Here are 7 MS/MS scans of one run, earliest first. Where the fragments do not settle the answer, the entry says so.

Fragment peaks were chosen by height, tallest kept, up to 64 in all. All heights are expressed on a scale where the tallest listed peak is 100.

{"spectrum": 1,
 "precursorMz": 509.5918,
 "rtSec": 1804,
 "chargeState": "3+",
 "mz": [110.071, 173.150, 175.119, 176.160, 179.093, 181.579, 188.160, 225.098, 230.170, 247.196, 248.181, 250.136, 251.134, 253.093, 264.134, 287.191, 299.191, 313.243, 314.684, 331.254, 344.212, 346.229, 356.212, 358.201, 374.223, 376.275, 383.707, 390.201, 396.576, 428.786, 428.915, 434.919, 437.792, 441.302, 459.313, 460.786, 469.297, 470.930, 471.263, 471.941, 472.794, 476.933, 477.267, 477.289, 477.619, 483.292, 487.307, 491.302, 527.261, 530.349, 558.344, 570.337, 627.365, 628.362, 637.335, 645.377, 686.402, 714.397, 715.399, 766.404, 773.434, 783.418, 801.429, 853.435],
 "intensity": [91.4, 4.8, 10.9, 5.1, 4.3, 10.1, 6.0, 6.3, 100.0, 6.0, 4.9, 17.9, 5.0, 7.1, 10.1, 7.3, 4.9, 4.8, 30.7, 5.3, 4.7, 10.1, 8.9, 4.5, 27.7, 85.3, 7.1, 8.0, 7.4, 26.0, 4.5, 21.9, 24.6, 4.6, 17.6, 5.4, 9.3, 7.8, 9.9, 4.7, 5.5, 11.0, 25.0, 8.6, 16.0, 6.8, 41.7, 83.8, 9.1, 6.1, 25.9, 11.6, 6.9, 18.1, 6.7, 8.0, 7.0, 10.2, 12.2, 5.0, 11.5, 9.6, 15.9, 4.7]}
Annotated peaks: y_1 +K(+229.16) = 376.275; y_2 +D = 491.302; y_3 +H = 628.362; y_3 2+ = 314.684; y_4 +S = 715.399; y_4 2+ = 358.201; b_1 +(+229.16)-G = 287.191; b_2 +S = 374.223; b_3 +I = 487.307; b_4 +A = 558.344; b_5 +S = 645.377; b_2-H2O = 356.212; b_3-H2O = 469.297; b_5-H2O = 627.365; b_6-H3PO4 = 714.397; b_7-H3PO4 = 801.429; b_9-H3PO4 2+ = 527.261; a_2 = 346.229; a_3 = 459.313; a_4 = 530.349; precursor-H3PO4 3+ = 476.933; internal-SH = 225.098; internal-HD = 253.093; imm. H = 110.071; intact tag = 230.170
Proposed peptides:
1. (+229.16)-GSIASS(+79.97)SHDK(+229.16) (confidence 80%)
2. (+229.16)-GSIAS(+79.97)SSHDK(+229.16) (confidence 15%)
Too few site-determining ions to place the modification firmly.
Measured neutral mass: 1525.754 Da

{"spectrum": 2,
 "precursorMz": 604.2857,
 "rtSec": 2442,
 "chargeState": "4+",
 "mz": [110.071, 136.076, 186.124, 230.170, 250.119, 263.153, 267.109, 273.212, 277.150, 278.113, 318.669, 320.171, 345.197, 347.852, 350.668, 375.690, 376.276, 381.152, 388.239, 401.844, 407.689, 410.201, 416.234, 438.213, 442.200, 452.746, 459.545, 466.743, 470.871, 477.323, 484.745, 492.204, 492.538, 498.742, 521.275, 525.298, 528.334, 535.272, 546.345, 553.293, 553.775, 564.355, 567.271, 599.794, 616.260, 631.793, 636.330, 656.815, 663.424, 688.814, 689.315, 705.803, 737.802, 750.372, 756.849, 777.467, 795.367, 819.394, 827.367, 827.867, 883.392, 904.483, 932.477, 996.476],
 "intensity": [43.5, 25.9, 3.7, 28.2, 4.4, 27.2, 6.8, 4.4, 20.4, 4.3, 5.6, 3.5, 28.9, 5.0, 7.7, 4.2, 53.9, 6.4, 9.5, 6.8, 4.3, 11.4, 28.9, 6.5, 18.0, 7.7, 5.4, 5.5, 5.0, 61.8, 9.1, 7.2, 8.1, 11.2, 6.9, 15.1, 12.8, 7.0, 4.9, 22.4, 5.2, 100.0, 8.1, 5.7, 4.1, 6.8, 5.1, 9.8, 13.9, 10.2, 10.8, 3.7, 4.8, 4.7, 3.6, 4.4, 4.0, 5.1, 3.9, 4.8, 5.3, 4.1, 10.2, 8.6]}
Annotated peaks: y_1 +K(+229.16) = 376.276; y_2 +T = 477.323; y_3 +S = 564.355; y_4 +V = 663.424; y_5 +N = 777.467; b_1 +(+229.16)-D = 345.197; b_2 +A = 416.234; b_3 +H = 553.293; b_3 2+ = 277.150; b_4 2+ +M(+15.99) = 350.668; b_5 2+ +N = 407.689; b_8 2+ +S(+79.97)LH = 616.260; b_10 2+ +EN = 737.802; b_10 3+ = 492.204; y_3-H2O = 546.345; b_4-CH4SO = 636.330; b_5-CH4SO = 750.372; b_6-H3PO4 = 883.392; b_6-H3PO4 2+ = 442.200; b_7-H3PO4 = 996.476; b_7-H3PO4 2+ = 498.742; b_8-H3PO4 2+ = 567.271; b_9-H3PO4 2+ = 631.793; b_10-H3PO4 2+ = 688.814; b_12-H3PO4 2+ = 827.367; a_2 = 388.239; a_3 = 525.298; internal-NY-CO = 250.119; internal-HE = 267.109; internal-NY = 278.113; internal-HEN = 381.152; imm. H = 110.071; imm. Y = 136.076; intact tag = 230.170; b_10 3+ iso1 = 492.538; b_10-H3PO4 2+ iso1 = 689.315; b_12-H3PO4 2+ iso1 = 827.867
Proposed peptides:
1. (+229.16)-DAHM(+15.99)NS(+79.97)LHENYNVSTK(+229.16) (confidence 99%)
Calculated mass: 2413.1139 Da
Explained intensity: 77%
Measured neutral mass: 2413.114 Da

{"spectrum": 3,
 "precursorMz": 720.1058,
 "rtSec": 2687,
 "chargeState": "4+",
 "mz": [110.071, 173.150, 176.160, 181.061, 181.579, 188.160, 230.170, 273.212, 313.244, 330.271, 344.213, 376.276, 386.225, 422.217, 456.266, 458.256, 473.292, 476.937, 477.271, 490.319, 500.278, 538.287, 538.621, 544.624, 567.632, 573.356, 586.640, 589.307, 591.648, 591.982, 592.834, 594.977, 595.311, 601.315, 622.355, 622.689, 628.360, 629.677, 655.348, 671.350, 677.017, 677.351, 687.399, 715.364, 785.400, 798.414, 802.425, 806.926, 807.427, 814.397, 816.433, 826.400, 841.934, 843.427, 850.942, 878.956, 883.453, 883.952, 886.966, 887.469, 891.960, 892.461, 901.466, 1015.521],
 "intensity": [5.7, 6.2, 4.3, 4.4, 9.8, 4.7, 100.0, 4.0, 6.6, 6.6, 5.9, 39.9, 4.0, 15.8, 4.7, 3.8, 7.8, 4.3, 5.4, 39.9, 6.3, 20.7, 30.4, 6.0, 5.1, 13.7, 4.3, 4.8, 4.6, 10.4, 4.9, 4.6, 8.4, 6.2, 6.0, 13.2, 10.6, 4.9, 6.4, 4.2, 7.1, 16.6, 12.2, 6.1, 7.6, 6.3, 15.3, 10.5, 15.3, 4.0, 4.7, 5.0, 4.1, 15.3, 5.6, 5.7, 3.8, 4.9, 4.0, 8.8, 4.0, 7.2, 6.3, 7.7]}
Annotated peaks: y_1 +K(+229.16) = 376.276; y_2 +N = 490.319; b_1 +(+229.16)-N = 344.213; b_2 +N = 458.256; b_5 +RND = 843.427; b_5 2+ = 422.217; b_8 3+ +K(+229.16)VE = 476.937; y_2-NH3 = 473.292; y_3-CH4SO = 573.356; y_4-CH4SO = 687.399; y_5-CH4SO = 802.425; b_5-NH3 = 826.400; b_10-H3PO4 2+ = 806.926; intact tag = 230.170; b_8 3+ iso1 = 477.271; b_10-H3PO4 2+ iso1 = 807.427
Proposed peptides:
1. (+229.16)-NNRNDK(+229.16)VES(+79.97)DSTIDNM(+15.99)NK(+229.16) (confidence 80%)
2. (+229.16)-NNRNDK(+229.16)VESDS(+79.97)TIDNM(+15.99)NK(+229.16) (confidence 5%)
Too few site-determining ions to place the modification firmly.
Measured neutral mass: 2876.394 Da

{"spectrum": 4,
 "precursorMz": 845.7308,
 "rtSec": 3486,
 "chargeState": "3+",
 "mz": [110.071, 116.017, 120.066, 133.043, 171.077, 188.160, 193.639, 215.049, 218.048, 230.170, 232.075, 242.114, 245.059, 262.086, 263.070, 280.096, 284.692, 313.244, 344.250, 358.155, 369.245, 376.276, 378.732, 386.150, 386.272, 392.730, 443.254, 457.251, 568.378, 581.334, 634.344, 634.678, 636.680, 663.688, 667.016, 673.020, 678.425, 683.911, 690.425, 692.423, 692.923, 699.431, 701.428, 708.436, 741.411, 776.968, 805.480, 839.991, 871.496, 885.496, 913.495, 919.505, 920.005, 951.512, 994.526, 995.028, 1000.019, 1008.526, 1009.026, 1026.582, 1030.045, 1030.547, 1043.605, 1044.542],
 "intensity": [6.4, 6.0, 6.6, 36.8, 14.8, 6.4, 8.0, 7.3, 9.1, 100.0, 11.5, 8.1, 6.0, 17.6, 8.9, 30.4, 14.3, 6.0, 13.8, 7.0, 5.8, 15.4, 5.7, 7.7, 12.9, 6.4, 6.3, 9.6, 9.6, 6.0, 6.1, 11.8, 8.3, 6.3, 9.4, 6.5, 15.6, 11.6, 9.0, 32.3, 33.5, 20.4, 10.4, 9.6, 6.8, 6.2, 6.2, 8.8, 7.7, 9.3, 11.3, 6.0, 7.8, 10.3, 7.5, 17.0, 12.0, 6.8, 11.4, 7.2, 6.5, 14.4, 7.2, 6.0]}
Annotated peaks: y_1 +T = 120.066; y_2 +C(+57.02) = 280.096; b_1 +(+229.16)-R = 386.272; b_1 2+ = 193.639; b_8 2+ = 741.411; y_2-H2O = 262.086; b_3-H3PO4 = 568.378; b_3-H3PO4 2+ = 284.692; b_5-H3PO4 2+ = 392.730; b_6-H3PO4 = 913.495; b_6-H3PO4 2+ = 457.251; b_7-H3PO4 = 1026.582; b_8-H3PO4 2+ = 692.423; b_14-H3PO4 2+ = 1008.526; internal-PAGC(+57.02) = 386.150; imm. C(cam) = 133.043; intact tag = 230.170; b_8-H3PO4 2+ iso1 = 692.923; b_14-H3PO4 2+ iso1 = 1009.026
Proposed peptides:
1. (+229.16)-RLS(+79.97)SEEIK(+229.16)PAGC(+57.02)C(+57.02)SAAC(+57.02)T (confidence 98%)
Calculated mass: 2534.1734 Da
Explained intensity: 47%
Measured neutral mass: 2534.171 Da

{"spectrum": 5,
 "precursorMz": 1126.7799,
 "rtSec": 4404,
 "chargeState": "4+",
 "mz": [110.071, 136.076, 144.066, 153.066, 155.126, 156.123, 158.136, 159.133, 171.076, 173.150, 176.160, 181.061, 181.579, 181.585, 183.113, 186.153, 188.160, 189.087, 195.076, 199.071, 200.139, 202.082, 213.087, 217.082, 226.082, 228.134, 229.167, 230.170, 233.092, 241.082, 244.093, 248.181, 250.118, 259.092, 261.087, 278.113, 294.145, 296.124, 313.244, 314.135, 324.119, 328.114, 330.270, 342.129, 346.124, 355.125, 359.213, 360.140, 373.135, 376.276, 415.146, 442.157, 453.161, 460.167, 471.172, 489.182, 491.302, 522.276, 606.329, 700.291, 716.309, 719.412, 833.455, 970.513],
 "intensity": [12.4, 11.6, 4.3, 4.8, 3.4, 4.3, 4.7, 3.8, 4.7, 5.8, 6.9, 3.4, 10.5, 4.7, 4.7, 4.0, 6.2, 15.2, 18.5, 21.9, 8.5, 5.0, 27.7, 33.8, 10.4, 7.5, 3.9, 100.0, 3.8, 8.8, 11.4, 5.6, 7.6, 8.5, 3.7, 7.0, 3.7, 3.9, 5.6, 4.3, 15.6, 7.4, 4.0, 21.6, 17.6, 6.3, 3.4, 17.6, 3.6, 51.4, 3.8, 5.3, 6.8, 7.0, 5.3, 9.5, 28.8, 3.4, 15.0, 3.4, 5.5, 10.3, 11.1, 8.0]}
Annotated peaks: y_1 +K(+229.16) = 376.276; y_2 +D = 491.302; y_3 +D = 606.329; y_4 +I = 719.412; y_5 +N = 833.455; y_6 +H = 970.513; b_1 +(+42.01)-T = 144.066; b_3 +SE = 360.140; b_4 +E = 489.182; b_6 +NI = 716.309; b_2-H2O = 213.087; b_3-H2O = 342.129; b_4-H2O = 471.172; internal-SEE-H2O = 328.114; internal-SEE = 346.124; internal-EEN-H2O = 355.125; internal-EEN = 373.135; internal-SEEN = 460.167; imm. H = 110.071; imm. Y = 136.076; intact tag = 230.170
Proposed peptides:
1. (+42.01)-TSEENINYNSNNSNENS(+79.97)VQDK(+229.16)K(+229.16)SVEEHNIDDK(+229.16) (confidence 20%)
2. (+42.01)-TSEENINYNSNNS(+79.97)NENSVQDK(+229.16)K(+229.16)SVEEHNIDDK(+229.16) (confidence 20%)
3. (+42.01)-TSEENINYNSNNSNENSVQDK(+229.16)K(+229.16)S(+79.97)VEEHNIDDK(+229.16) (confidence 20%)
4. (+42.01)-TSEENINYNS(+79.97)NNSNENSVQDK(+229.16)K(+229.16)SVEEHNIDDK(+229.16) (confidence 20%)
Too few site-determining ions to place the modification firmly.
Measured neutral mass: 4503.090 Da

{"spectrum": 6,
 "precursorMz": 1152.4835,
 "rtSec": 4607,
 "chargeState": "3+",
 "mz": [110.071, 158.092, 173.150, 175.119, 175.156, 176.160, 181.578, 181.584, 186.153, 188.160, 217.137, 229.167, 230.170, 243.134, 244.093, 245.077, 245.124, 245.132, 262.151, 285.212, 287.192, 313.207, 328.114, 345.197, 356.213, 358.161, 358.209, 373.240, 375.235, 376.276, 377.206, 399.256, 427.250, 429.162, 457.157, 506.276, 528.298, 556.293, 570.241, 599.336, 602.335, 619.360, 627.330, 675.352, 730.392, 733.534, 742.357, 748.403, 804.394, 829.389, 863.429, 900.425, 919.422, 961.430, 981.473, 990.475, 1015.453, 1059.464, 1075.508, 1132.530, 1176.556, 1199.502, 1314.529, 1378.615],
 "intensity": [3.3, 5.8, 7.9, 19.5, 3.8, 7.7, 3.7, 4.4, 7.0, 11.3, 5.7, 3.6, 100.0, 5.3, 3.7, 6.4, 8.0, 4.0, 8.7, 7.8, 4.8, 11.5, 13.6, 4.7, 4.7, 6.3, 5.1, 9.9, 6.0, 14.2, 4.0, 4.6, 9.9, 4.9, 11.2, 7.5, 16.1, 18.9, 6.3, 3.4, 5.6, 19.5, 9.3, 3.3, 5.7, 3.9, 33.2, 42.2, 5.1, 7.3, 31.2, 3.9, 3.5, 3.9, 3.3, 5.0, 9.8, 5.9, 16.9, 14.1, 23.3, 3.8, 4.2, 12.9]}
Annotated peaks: y_1 +R = 175.119; y_2 +S = 262.151; y_3 +I = 375.235; y_4 +M = 506.276; y_5 +L = 619.360; y_6 +E = 748.403; y_7 +D = 863.429; y_9 +PD = 1075.508; y_10 +T = 1176.556; y_12 +SD = 1378.615; y_15 2+ +EK(+229.16)D = 990.475; b_1 +(+229.16)-M(+15.99) = 377.206; y_1-NH3 = 158.092; y_2-NH3 = 245.124; y_3-NH3 = 358.209; y_5-NH3 = 602.335; y_6-H2O = 730.392; y_8-NH3 = 961.430; y_15-H2O 2+ = 981.473; b_2-CH4SO = 427.250; b_3-CH4SO = 556.293; b_4-CH4SO = 627.330; b_5-CH4SO = 742.357; internal-PDD = 328.114; internal-DEL = 358.161; internal-DTPD = 429.162; internal-PDDE = 457.157; internal-PDDEL = 570.241; internal-K(+229.16)DSD = 675.352; intact tag = 230.170
Proposed peptides:
1. (+229.16)-M(+15.99)NEADS(+79.97)ADSDDEK(+229.16)DSDTPDDELMISR (confidence 55%)
2. (+229.16)-M(+15.99)NEADSADS(+79.97)DDEK(+229.16)DSDTPDDELMISR (confidence 30%)
Too few site-determining ions to place the modification firmly.
Measured neutral mass: 3454.429 Da

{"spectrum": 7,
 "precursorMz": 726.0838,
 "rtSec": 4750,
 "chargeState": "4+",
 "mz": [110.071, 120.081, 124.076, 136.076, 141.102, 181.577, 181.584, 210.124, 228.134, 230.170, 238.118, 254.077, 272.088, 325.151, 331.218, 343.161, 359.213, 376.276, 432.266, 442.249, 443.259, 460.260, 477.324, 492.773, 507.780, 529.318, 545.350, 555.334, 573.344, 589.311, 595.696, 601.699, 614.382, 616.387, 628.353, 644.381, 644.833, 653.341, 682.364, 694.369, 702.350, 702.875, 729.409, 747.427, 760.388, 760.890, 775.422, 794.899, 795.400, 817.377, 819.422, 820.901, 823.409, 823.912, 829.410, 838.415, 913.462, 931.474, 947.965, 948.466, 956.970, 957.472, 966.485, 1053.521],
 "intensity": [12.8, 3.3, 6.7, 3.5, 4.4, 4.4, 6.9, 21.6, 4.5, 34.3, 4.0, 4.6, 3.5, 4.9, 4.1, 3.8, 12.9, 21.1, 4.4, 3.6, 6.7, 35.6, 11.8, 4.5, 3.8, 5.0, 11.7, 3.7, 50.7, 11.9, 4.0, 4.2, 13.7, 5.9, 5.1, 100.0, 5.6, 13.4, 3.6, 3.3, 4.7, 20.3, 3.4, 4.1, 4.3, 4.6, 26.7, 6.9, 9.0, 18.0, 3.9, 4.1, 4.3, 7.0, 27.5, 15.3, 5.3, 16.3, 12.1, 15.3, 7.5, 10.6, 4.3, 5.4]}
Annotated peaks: y_1 +K(+229.16) = 376.276; y_2 +T = 477.324; y_3 +H = 614.382; y_4 +D = 729.409; y_5 2+ +R = 443.259; y_6 2+ +E = 507.780; y_7 2+ +Y = 589.311; y_8 2+ +Q = 653.341; y_9 2+ +V = 702.875; y_10 2+ +D = 760.388; b_1 +(+229.16)-E = 359.213; b_2 +T = 460.260; b_3 +I = 573.344; b_4 +A = 644.381; b_5 +M = 775.422; y_8-NH3 2+ = 644.833; y_9-NH3 2+ = 694.369; y_11-H3PO4 2+ = 794.899; y_12-H3PO4 2+ = 838.415; b_2-H2O = 442.249; b_3-H2O = 555.334; b_7-H3PO4 = 931.474; a_1 = 331.218; a_2 = 432.266; a_3 = 545.350; a_4 = 616.387; a_5 = 747.427; internal-VQ = 228.134; internal-DVQ = 343.161; imm. H = 110.071; imm. Y = 136.076; intact tag = 230.170; y_10 2+ iso1 = 760.890; y_11-H3PO4 2+ iso1 = 795.400
Proposed peptides:
1. (+229.16)-ETIAMSS(+79.97)VSS(+79.97)DVQYERDHTK(+229.16) (confidence 50%)
2. (+229.16)-ETIAMS(+79.97)SVSS(+79.97)DVQYERDHTK(+229.16) (confidence 35%)
3. (+229.16)-ETIAMSSVS(+79.97)S(+79.97)DVQYERDHTK(+229.16) (confidence 5%)
4. (+229.16)-ETIAMSS(+79.97)VS(+79.97)SDVQYERDHTK(+229.16) (confidence 5%)
Too few site-determining ions to place the modification firmly.
Measured neutral mass: 2900.306 Da

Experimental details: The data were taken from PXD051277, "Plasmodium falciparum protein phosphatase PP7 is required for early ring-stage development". The sample was taken from Plasmodium falciparum 3D7. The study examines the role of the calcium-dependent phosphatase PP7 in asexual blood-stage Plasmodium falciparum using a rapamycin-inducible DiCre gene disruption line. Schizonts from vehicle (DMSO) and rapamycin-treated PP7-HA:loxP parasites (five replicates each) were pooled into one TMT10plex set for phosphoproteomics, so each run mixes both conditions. The sample: strain: 3D7 DiCre PP7-HA:loxP; material: schizonts (saponin-lysed parasite pellet); medium: RPMI 1640 with Albumax II in human erythrocytes; extract: SMOAC phosphopeptide enrichment, basic reversed-phase fractionation; tmt channels: vehicle (DMSO) vs rapamycin-induced PP7 disruption, 5 each; fraction: fraction 4. The proteins underwent trypsin digestion. Mass spectrometer: Orbitrap Eclipse. Fragmentation method: HCD.